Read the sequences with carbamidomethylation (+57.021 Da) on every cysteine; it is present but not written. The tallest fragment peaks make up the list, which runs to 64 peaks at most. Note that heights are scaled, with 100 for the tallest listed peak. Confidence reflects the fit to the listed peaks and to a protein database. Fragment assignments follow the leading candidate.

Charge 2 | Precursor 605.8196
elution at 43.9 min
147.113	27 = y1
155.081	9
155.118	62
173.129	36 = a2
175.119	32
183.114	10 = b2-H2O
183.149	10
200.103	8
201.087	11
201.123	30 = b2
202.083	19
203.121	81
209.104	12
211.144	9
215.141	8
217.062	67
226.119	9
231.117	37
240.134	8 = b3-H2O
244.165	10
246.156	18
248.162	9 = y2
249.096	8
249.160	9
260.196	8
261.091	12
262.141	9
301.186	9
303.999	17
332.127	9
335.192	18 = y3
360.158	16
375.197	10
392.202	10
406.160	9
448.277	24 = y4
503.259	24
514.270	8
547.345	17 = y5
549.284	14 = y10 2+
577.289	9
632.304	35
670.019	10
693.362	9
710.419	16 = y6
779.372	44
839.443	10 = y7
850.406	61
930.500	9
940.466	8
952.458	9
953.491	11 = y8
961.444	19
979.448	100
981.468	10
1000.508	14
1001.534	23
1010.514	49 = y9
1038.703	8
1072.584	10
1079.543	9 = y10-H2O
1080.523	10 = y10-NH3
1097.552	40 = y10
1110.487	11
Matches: {"LSGNEYVLSTK": "99%"}
Elemental formula: C53H87N13O19; Matched intensity: 26%; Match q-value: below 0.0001; Protein's organism: Bos taurus; Precursor neutral mass: 1209.625 Da
Likely also present: VMEAFEQAER [z=2] - y1 175.119, b2 231.117, b3 360.158, y3 375.197, y4 503.259, y5 632.304, y6 779.372, y7 850.406, y8 979.448, y9 1110.487

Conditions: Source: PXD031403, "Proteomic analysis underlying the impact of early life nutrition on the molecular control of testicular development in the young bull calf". organism=Bos taurus. Sample details: material: testes parenchyma. Digestion enzyme: trypsin. Spectra were acquired by HCD fragmentation; the instrument was Q Exactive.